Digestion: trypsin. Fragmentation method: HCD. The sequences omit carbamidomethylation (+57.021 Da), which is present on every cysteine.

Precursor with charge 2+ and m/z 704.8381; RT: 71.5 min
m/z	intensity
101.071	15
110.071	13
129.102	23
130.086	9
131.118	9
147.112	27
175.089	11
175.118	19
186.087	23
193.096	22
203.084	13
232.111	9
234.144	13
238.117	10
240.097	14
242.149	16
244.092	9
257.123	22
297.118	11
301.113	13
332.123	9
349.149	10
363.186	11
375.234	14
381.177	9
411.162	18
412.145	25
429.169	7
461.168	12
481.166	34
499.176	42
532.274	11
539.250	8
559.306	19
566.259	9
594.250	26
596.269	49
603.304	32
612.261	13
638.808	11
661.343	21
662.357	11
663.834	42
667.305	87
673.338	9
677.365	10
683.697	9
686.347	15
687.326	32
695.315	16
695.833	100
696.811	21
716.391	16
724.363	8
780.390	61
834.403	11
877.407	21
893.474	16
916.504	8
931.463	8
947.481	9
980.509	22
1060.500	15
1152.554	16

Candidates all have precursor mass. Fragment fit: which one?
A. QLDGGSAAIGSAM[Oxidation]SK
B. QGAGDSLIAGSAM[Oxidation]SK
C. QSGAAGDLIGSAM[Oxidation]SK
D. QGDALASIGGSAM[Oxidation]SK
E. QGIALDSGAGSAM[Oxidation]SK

The answer is QGAGDSLIAGSAM[Oxidation]SK, option B. For the b and y ions, the match counts are 7 for A, 13 for B, 5 for C, 7 for D and 7 for E.

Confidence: 0.99
Matched peaks: 147.112 y1, 234.144 y2, 381.177 y3, 539.250 y5, 596.269 y6, 667.305 y7, 780.390 y8, 893.474 y9, 980.509 y10, 1152.554 y12, 186.087 b2, 257.123 b3, 429.169 b5, 129.102 y1-H2O, 130.086 y1-NH3, 532.274 y6-CH4SO, 603.304 y7-CH4SO, 716.391 y8-CH4SO, 916.504 y10-CH4SO, 240.097 b3-NH3, 297.118 b4-NH3, 411.162 b5-H2O, 412.145 b5-NH3, 499.176 b6-NH3, 612.261 b7-NH3, 724.363 b8-H2O, 101.071 a1, 695.833 p-H2O^2, 242.149 internal IAG, 244.092 internal AGD, 301.113 internal GAGD